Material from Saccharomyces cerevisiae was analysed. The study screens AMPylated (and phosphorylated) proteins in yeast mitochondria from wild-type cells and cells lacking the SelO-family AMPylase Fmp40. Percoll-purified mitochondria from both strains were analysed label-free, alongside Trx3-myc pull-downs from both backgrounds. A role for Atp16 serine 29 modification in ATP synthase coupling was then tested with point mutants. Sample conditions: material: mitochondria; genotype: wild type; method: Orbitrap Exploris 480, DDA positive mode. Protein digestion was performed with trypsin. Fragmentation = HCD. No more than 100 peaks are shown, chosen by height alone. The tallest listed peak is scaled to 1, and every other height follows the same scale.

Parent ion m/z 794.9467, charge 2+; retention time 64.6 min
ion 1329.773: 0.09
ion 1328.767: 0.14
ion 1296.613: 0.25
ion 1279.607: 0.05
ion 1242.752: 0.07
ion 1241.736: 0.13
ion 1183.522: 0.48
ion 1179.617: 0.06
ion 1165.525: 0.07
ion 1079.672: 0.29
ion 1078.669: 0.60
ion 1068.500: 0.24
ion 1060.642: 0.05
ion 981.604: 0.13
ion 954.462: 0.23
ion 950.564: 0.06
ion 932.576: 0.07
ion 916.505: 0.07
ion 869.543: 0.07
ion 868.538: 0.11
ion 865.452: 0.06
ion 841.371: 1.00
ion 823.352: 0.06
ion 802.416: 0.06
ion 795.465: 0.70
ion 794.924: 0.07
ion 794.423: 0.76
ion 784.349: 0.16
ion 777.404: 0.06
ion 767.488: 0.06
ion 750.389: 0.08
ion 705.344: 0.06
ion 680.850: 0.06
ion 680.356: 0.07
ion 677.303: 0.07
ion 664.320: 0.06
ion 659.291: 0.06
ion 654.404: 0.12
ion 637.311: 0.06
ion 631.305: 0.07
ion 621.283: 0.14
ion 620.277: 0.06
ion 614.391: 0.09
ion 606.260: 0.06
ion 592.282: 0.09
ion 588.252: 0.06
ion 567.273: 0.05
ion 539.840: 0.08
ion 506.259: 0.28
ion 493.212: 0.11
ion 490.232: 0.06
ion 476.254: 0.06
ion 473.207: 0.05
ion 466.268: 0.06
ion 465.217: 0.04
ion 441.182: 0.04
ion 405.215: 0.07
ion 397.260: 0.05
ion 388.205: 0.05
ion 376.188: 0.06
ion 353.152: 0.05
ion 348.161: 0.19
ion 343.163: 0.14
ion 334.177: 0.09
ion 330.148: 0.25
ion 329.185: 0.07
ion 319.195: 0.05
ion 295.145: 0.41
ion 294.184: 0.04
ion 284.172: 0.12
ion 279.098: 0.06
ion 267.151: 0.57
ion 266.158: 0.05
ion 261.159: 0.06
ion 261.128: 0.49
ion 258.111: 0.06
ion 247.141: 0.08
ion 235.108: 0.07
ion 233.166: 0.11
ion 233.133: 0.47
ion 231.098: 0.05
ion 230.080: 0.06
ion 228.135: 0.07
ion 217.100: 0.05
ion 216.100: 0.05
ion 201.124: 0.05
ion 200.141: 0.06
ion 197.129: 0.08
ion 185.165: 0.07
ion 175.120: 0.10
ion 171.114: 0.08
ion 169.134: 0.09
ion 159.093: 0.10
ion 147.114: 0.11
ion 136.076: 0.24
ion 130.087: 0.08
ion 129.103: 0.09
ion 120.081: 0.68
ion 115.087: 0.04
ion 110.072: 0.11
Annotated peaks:
147.114 y1+
284.172 y2+
397.260 y3+
654.404 y6+
767.488 y7+
868.538 y8+
981.604 y9+
1078.669 y10+
539.840 y10++
1241.736 y11+
1328.767 y12+
261.128 b2+
348.161 b3+
129.103 y1-H2O+
130.087 y1-NH3+
267.151 y2-NH3+
1060.642 y10-H2O+
197.129 b2-CH4SO+
330.148 b3-H2O+
493.212 b4-H2O+
233.133 a2+
110.072 imm H
136.076 imm Y
869.543 y8+ isotope
1079.672 y10+ isotope
1329.773 y12+ isotope
Candidate peptides: {"M[+15.9949]LSYPITIGSLLHK": 0.99}
Chemical formula: C73H121N17O20S | Mass error: +5.9 ppm | Bonds covered: 10 of 13 | Taxon: Saccharomyces cerevisiae | Order not fixed by the main ion series: M1-L2, G9-L11